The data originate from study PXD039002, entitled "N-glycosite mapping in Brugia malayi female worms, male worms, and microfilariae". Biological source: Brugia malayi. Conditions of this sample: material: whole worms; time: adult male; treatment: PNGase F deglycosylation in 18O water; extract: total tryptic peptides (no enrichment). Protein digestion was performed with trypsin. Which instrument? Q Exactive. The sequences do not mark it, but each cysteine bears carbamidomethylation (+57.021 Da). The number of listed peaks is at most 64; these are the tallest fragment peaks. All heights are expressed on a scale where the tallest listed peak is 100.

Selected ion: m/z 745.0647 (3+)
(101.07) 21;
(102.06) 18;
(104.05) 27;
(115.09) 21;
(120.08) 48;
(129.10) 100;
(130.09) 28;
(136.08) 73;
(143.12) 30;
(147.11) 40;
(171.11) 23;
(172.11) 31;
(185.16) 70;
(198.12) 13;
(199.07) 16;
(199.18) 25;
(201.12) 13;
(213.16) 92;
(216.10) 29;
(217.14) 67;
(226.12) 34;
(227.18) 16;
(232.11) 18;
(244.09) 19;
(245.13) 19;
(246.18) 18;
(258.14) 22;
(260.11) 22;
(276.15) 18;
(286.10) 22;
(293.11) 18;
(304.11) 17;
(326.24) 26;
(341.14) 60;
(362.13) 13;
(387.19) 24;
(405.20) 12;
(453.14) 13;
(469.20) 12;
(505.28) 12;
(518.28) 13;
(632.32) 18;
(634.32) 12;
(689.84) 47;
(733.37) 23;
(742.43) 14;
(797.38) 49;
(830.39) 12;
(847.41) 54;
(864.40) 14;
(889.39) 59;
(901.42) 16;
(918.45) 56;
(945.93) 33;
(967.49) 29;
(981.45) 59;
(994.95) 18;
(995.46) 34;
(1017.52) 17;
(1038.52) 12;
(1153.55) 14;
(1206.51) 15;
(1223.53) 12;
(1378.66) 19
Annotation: 147.11: y1, 246.18: y2, 505.28: y4, 634.32: y5, 797.38: y6, 967.49: y8, 1038.52: y9, 1153.55: y10, 1378.66: y12, 689.84: y12 2+, 213.16: b2, 326.24: b3, 742.43: b7, 129.10: y1-H2O, 130.09: y1-NH3, 185.16: a2, 244.09: int DAG, 286.10: int SDT-H2O, 304.11: int SDT, 341.14: int PQD, 453.14: int YEC, 469.20: int PQDAG, 101.07: Q immonium, 102.06: E immonium, 136.08: Y immonium
Assignment: VLIISDTLPQDAGIYECVVK
Posterior probability: 0.99
Modified residues: only the fixed ones | Molecular formula: C100H165N23O32S | Monoisotopic mass: 2232.1712 Da | Mass error: +0.5 ppm | Matched intensity: 45% | Backbone bonds with an ion: 12 of 19 | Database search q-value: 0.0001 | Source protein: Prion-like-, putative (Bma-ketn-1, A0A4E9FQM8) | Taxon: Brugia malayi
Further peaks fit a co-eluting peptide: KMMQTENDLDKAQEDLAVANTNLEEK/4 at m/z 745.36, with 276.15: y2, 405.20: y3, 518.28: y4, 632.32: y5, 733.37: y6, 847.41: y7, 918.45: y8, 1017.52: y9, 1206.51: b10